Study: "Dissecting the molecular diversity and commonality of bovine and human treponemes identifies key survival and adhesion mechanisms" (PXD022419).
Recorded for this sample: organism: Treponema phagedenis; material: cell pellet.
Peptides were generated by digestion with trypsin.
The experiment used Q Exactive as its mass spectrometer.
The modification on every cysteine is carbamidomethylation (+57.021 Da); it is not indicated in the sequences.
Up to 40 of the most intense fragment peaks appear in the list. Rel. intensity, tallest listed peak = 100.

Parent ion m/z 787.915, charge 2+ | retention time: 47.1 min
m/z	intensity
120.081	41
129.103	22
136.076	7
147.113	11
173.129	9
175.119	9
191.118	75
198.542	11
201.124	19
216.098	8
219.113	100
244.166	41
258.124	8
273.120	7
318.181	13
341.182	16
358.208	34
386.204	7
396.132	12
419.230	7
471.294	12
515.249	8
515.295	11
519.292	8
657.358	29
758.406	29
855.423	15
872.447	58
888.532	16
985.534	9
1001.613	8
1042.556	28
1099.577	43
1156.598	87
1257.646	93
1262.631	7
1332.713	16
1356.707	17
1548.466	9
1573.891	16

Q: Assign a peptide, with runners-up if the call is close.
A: AFVTGGGLNTGELNPK
Certainty: very strong

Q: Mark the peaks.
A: 147.113 y1 | 244.166 y2 | 358.208 y3 | 471.294 y4 | 657.358 y6 | 758.406 y7 | 872.447 y8 | 985.534 y9 | 1042.556 y10 | 1099.577 y11 | 1156.598 y12 | 1257.646 y13 | 1356.707 y14 | 219.113 b2 | 318.181 b3 | 419.230 b4 | 129.103 y1-H2O | 341.182 y3-NH3 | 855.423 y8-NH3 | 191.118 a2 | 173.129 int(VT-CO) | 201.124 int(VT) | 216.098 int(NT) | 273.120 int(NTG) | 386.204 int(GLNT) | 120.081 F immonium

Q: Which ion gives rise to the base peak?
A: The identity of the m/z 219.113 peak is b2: the first 2 residues (AF), charge 1+.